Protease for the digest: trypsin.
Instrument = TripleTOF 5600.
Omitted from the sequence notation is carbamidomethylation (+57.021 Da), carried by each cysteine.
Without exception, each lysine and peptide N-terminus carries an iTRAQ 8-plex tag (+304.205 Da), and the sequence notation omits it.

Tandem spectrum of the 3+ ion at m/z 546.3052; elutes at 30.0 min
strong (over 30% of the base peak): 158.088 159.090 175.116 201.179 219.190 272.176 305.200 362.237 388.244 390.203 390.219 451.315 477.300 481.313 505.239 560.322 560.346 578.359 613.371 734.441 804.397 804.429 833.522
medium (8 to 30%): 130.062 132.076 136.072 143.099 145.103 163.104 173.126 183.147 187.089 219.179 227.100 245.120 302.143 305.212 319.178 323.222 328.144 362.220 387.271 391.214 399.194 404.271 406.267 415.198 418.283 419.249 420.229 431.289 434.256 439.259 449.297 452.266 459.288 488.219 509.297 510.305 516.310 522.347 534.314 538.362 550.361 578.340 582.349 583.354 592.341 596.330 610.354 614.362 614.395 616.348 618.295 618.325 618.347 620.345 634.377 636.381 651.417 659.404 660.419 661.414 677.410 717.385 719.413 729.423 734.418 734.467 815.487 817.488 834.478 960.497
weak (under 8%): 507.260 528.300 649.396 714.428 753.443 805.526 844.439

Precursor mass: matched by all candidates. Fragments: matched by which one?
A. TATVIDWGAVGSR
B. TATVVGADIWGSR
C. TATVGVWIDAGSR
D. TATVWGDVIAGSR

Candidate C, TATVGVWIDAGSR. Matched b and y ions stand at 7 for A, 9 for B, 12 for C and 9 for D.

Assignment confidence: 99%
Peak annotations: 159.090 (imm W), 175.116 (y1), 245.120 (y2-NH3), 302.143 (y3-NH3), 305.212 (cleaved tag), 319.178 (y3), 390.203 (y4), 406.267 (b1), 415.198 (internal-WID), 449.297 (a2), 459.288 (b2-H2O), 477.300 (b2), 488.219 (y5-NH3), 505.239 (y5), 550.361 (a3), 560.346 (b3-H2O), 578.340 (b3), 618.325 (y6), 659.404 (b4-H2O), 677.410 (b4), 734.441 (b5), 804.397 (y7), 815.487 (b6-H2O), 833.522 (b6), 960.497 (y9)